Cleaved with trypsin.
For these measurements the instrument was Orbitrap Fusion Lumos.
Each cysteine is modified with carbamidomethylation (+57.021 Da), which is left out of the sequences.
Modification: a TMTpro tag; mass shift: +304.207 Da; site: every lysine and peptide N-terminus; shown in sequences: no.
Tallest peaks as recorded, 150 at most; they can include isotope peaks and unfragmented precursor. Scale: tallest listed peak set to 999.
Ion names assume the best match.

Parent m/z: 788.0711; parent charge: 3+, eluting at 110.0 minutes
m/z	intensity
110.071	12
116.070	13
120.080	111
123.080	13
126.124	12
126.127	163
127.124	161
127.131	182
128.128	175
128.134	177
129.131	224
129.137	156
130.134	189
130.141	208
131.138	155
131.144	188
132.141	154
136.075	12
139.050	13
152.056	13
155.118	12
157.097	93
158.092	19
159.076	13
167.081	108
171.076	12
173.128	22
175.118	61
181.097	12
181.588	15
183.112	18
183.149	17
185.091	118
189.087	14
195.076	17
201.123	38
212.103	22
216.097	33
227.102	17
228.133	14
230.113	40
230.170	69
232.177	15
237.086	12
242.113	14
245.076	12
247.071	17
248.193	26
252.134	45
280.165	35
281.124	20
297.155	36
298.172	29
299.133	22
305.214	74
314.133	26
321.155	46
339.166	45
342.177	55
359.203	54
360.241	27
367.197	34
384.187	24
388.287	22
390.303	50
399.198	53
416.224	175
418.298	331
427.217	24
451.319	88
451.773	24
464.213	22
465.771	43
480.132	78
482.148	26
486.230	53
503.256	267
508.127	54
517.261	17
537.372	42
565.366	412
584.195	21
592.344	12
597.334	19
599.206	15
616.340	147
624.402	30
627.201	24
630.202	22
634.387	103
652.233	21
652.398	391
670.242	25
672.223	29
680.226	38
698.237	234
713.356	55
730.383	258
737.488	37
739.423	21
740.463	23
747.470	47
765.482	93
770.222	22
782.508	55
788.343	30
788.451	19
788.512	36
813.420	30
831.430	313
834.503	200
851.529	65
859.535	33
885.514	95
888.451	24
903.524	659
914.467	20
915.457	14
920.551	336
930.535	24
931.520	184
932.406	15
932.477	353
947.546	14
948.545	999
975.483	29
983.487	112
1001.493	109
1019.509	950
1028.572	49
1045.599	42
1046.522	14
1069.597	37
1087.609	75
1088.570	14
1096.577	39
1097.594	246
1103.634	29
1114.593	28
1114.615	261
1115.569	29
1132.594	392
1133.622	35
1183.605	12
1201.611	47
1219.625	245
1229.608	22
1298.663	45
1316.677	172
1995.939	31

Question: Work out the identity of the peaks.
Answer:
175.118	y1 +R
359.203	y3 +PS
416.224	y4 +G
503.256	y5 +S
252.134	y5++
616.340	y6 +L
730.383	y7 +N
831.430	y8 +T
1019.509	y10 +ST
1132.594	y11 +L
1219.625	y12 +S
1316.677	y13 +P
418.298	b1 +L
565.366	b2 +F
652.398	b3 +S
765.482	b4 +L
932.477	b5 +S[Phospho]
1046.522	b6 +N
158.092	y1-NH3
342.177	y3-NH3
399.198	y4-NH3
486.230	y5-NH3
713.356	y7-NH3
813.420	y8-H2O
915.457	y9-NH3
1001.493	y10-H2O
1114.593	y11-H2O
1115.569	y11-NH3
1201.611	y12-H2O
1298.663	y13-H2O
634.387	b3-H2O
747.470	b4-H2O
834.503	b5-H3PO4
914.467	b5-H2O
948.545	b6-H3PO4
1045.599	b7-H3PO4
390.303	a1
537.372	a2
624.402	a3
737.488	a4
157.097	int. PS-CO
167.081	int. PS-H2O
171.076	int. ST-H2O
173.128	int. SL-CO
183.112	int. SL-H2O
185.091	int. PS
189.087	int. ST
201.123	int. SL
212.103	int. NP
216.097	int. TN
228.133	int. NL
242.113	int. SGP
281.124	int. NPS-H2O
299.133	int. NPS
120.080	imm F
305.214	intact tag
126.124	tag reporter
126.127	tag reporter
127.124	tag reporter
127.131	tag reporter
128.128	tag reporter
128.134	tag reporter
129.131	tag reporter
129.137	tag reporter
130.134	tag reporter
130.141	tag reporter
131.138	tag reporter
131.144	tag reporter
132.141	tag reporter

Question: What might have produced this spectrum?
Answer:
1. LFSLS[Phospho]NPSLSTTNLSGPSR - 99%

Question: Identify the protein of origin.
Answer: CREB-regulated transcription coactivator 3 (Crtc3, Q91X84), residues 366 to 384.

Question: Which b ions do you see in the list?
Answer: b1, b2, b3, b4, b5 and b6.

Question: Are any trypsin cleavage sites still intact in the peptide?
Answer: Zero missed sites.